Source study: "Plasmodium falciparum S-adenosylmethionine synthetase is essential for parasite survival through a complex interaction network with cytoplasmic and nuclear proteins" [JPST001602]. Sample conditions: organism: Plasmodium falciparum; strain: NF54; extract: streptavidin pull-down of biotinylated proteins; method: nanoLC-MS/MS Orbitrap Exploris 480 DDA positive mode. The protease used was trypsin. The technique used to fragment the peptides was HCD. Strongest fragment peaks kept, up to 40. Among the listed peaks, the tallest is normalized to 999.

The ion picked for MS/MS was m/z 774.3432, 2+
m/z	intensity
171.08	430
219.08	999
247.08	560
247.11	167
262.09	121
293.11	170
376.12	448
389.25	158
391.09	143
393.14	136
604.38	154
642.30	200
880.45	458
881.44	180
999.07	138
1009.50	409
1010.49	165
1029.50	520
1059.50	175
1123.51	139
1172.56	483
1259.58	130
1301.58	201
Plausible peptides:
1. DMEYEYNDVNKK (probable, 90%)
PTMs: none
Explained intensity: 63%
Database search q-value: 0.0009
Neutral mass: 1546.672 Da
Order not fixed by the main ion series: D1-M2, Y6-V9, N10-K12
Peak identities: 389.25 y3, 880.45 y7, 1009.50 y8, 1172.56 y9, 1301.58 y10, 247.08 b2, 376.12 b3, 642.30 y10-H2O 2+, 219.08 a2, 293.11 int EY, 393.14 int YND